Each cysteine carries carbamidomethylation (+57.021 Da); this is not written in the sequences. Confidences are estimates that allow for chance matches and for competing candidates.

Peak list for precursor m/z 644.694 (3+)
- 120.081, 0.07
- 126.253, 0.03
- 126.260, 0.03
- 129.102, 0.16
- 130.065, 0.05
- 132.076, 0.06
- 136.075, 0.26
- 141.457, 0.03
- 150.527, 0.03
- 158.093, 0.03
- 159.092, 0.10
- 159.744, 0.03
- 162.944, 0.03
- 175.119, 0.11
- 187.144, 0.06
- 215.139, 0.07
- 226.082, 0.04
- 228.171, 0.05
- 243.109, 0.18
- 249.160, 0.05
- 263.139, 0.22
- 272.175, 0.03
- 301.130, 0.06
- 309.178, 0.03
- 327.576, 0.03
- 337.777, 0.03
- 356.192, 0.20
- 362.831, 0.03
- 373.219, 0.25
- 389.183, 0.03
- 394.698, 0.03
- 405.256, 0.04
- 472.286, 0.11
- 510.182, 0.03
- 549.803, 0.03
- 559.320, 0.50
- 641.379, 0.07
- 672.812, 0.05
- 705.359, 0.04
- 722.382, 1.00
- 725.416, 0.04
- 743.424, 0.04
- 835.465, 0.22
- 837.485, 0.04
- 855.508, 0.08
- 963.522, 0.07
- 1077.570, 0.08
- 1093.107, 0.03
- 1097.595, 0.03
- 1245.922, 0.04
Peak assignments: {"y1 +R": 175.12, "y3 +PT": 373.22, "y4 +V": 472.29, "y5 +S": 559.32, "y6 +Y": 722.38, "y7 +L": 835.47, "y8 +Q": 963.52, "y9 +N": 1077.57, "b2 +VK": 228.17, "b5 +NWL": 641.38, "b7 +TI": 855.51, "b9 +NQ": 1097.60, "y1-NH3": 158.09, "y3-NH3": 356.19, "y6-NH3": 705.36, "int. LT-CO": 187.14, "int. LT": 215.14, "int. NQ": 243.11, "int. NW": 301.13, "immonium Y": 136.08, "immonium W": 159.09}
Best hit: VKNWLTINQLYSVPTR (prob. 99%)
Intensity explained: 72%; Bond coverage: 10 of 15; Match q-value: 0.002; Order taken from the database: V1-K2, N3-L5, T6-I7, P14-T15

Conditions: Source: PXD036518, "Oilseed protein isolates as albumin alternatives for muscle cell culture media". Experimental condition: organism: Brassica napus; material: rapeseed protein isolate; extract: alkaline extraction, acid precipitation, soluble at pH 7.2, ultrafiltration 3 kDa. Protein cleavage by trypsin. Instrument used: Orbitrap Exploris 480. Fragmentation used: HCD.